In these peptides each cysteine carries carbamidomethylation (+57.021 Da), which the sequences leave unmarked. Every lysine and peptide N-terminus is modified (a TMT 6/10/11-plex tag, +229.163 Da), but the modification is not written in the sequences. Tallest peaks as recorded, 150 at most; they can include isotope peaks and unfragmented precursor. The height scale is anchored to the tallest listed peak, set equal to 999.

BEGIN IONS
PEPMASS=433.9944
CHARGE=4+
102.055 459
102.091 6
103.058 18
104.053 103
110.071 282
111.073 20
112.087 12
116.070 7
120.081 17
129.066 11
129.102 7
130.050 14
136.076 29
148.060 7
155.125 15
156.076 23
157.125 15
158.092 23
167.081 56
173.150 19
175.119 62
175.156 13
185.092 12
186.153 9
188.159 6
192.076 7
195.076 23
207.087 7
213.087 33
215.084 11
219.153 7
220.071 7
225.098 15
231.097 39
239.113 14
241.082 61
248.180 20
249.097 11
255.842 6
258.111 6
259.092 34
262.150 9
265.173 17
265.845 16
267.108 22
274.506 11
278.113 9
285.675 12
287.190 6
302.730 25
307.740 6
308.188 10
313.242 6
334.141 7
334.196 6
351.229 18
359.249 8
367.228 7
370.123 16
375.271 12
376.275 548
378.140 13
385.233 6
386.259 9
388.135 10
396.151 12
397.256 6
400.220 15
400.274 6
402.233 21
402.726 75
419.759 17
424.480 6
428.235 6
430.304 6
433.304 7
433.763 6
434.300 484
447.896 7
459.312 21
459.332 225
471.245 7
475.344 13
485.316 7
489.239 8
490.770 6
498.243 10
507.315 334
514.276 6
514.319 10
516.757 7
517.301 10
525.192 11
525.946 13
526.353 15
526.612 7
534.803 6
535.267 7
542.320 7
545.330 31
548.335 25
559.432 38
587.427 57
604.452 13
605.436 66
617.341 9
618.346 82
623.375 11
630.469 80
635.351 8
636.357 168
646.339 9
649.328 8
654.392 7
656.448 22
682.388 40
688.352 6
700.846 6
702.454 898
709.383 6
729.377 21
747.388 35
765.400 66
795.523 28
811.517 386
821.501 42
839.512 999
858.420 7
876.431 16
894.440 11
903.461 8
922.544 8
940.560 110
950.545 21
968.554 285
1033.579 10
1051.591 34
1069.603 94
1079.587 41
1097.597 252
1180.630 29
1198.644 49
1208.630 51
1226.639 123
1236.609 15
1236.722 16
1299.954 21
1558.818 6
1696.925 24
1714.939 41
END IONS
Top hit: KN(+0.98)HEEEMK - confident
Precursor error: +2.9 ppm
Share of listed intensity explained: 71%
Bonds covered: 7 of 7
Protein match: Keratin, type I cytoskeletal 10 (KRT10, P13645)
Position in protein: 285-292
Protein's organism: Homo sapiens
Order not shown by the fragments: none
Labelled peaks:
ion	m/z
y1	376.275
y2	507.315
y3	636.357
y4	765.400
y5	894.440
b1	587.427
b2	702.454
b3	839.512
b4	968.554
b5	1097.597
b6	1226.639
y1-NH3	359.249
y3-H2O	618.346
y4-H2O	747.388
y5-H2O	876.431
b3-H2O	821.501
b4-H2O	950.545
b5-H2O	1079.587
b6-H2O	1208.630
a1	559.432
a3	811.517
a4	940.560
a5	1069.603
a6	1198.644
internal EE-CO	231.097
internal HE-CO	239.113
internal EE-H2O	241.082
internal HE-H2O	249.097
internal EE	259.092
internal HE	267.108
internal EEE-H2O	370.123
internal HEE-H2O	378.140
internal EEE	388.135
internal HEE	396.151
internal HEEE	525.192
imm E	102.055
imm M	104.053
imm H	110.071
imm E isotope	103.058
imm H isotope	111.073

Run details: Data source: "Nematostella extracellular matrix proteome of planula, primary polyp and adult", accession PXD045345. The origin of the sample is Nematostella vectensis. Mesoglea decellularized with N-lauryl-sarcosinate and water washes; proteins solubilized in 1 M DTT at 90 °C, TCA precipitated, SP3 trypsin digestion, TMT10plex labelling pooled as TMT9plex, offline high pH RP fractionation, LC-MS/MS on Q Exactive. Recorded for this sample: material: decellularized mesoglea (extracellular matrix). Peptides were generated by digestion with trypsin. What were the spectra measured on? Q Exactive.